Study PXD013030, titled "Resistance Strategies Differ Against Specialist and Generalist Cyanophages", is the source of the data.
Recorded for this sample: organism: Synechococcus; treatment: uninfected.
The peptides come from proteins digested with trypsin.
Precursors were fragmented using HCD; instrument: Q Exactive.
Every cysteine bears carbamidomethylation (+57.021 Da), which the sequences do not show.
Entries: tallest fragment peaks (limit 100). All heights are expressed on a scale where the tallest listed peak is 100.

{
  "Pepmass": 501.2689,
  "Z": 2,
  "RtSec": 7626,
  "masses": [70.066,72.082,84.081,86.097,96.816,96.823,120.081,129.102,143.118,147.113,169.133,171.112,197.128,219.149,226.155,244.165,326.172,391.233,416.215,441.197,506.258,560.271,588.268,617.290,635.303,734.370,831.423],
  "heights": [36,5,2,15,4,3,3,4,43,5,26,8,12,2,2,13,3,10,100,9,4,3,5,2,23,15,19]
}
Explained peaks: y1 +K 147.113 | y2 +P 244.165 | y3 +F 391.233 | y4 +D 506.258 | y5 +E 635.303 | y6 +V 734.370 | y7 +P 831.423 | y7++ 416.215 | b2 +GL 171.112 | y1-H2O 129.102 | y2-H2O 226.155 | y5-H2O 617.290 | a2 143.118 | internal-PV-CO 169.133 | internal-PV 197.128 | internal-PVE 326.172 | internal-PVED 441.197 | internal-PVEDF 588.268 | imm. P 70.066 | imm. V 72.082 | imm. K-NH3 84.081 | imm. L/I 86.097 | imm. F 120.081
Candidates, best first:
* GLPVEDFPK - 0.99
PTMs: none | Molecular formula: C47H72N10O14 | Calculated mass: 1000.5229 Da | Precursor mass error: +0.3 ppm | Bond coverage: 7 of 8 | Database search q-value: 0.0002 | Neutral mass: 1000.523 Da